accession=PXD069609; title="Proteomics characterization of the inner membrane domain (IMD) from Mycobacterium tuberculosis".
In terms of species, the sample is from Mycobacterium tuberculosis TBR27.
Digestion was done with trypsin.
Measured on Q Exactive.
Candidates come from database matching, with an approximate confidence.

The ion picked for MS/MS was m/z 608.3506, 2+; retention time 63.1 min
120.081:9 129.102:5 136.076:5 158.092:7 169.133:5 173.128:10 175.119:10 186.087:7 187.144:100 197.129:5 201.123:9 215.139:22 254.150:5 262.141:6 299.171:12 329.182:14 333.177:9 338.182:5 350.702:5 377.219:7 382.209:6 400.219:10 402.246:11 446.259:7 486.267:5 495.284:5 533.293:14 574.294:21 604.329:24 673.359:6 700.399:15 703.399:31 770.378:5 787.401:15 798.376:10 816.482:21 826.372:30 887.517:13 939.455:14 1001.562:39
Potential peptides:
#1 TINALVASLADK [0.99]
Modified residues: none | Formula: C53H94N14O18 | Monoisotopic mass: 1214.6871 Da | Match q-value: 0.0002 | Taxon: Mycobacterium tuberculosis
Marked peaks: 129.102 (y_1-H2O); 158.092 (int. NA-CO); 173.128 (int. SL-CO); 186.087 (int. NA); 187.144 (a_2); 197.129 (b_2-H2O); 201.123 (int. SL); 215.139 (b_2); 262.141 (y_2); 299.171 (int. INA); 329.182 (b_3); 333.177 (y_3); 382.209 (b_4-H2O); 400.219 (b_4); 446.259 (y_4); 533.293 (y_5); 604.329 (y_6); 703.399 (y_7); 816.482 (y_8); 887.517 (y_9); 1001.562 (y_10)
Probable co-eluting peptide: FRTEYEIVNVGDINR, charge 3, m/z 608.98; its peaks: 175.119 (y_1); 402.246 (y_3); 574.294 (y_5); 673.359 (y_6); 787.401 (y_7); 826.372 (b_6); 939.455 (b_7)